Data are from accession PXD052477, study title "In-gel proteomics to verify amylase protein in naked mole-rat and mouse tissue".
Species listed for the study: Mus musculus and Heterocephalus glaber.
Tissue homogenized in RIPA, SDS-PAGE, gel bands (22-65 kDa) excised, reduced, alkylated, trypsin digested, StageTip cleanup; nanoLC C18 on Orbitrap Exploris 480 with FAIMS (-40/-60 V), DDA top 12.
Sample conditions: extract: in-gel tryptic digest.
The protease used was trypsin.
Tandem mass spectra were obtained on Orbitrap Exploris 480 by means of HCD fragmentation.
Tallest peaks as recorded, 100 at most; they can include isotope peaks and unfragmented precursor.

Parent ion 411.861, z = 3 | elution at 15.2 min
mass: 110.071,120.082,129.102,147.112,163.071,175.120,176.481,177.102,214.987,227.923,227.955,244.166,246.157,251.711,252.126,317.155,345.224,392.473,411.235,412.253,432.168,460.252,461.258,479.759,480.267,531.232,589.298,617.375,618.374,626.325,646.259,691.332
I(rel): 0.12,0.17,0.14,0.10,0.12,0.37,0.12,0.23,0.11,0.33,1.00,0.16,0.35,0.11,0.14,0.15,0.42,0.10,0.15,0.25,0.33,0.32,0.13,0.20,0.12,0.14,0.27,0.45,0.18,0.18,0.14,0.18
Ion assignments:
| m/z | ion |
|---|---|
| 175.12 | y1 |
| 246.16 | y2 |
| 345.22 | y3 |
| 432.17 | b3 |
| 460.25 | y4 |
| 461.26 | y4 13C |
| 479.76 | y8^2 |
| 531.23 | b4 |
| 589.30 | y5 |
Best match: DC[Carbamidomethyl]RVNEDVAR (confidence 0.99)
Modified residues: carbamidomethylation on C2; Molecular formula: C47H80N18O19S; Explained intensity: 35%; Neutral mass: 1232.561 Da